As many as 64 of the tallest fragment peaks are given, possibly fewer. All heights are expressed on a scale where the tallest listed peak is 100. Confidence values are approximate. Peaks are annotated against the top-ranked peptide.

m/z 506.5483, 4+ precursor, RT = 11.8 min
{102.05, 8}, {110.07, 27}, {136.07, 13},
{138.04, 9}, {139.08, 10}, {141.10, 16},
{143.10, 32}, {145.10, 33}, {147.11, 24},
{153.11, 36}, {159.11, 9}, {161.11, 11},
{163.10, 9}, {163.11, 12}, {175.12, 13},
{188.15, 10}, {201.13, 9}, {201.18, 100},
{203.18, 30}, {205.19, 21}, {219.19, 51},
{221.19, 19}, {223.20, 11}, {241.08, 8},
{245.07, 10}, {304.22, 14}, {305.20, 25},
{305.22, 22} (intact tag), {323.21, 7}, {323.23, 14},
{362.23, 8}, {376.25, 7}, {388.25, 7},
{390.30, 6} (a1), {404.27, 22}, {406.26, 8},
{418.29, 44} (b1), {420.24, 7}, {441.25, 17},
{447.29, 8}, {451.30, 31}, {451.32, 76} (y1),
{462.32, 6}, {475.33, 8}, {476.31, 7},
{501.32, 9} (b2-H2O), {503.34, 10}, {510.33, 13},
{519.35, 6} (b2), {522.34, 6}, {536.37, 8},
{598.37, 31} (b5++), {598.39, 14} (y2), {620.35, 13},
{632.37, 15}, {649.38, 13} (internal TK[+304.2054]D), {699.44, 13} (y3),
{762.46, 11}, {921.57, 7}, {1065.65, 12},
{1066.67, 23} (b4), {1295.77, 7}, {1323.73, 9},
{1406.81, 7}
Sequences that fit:
* [+304.2054]-LTK[+304.2054]DEETFK[+304.2054], probability 0.99
Mods: an iTRAQ 8-plex tag on the N-terminus, an iTRAQ 8-plex tag on K3 and an iTRAQ 8-plex tag on K9; Molecular formula: C70[13C]21H151N20[15N]3O27; Theoretical neutral mass: 2022.1765 Da; Matched intensity: 23%; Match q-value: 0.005; Neutral mass: 2022.164 Da

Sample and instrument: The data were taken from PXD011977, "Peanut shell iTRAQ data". The sample originates from Arachis hypogaea. Recorded for this sample: run type: fraction series; material: shell; extract: high-pH reversed-phase peptide fraction; itraq channels: mixed treatment conditions. The digest was prepared with trypsin. The mass spectrometer used for acquisition was TripleTOF 5600.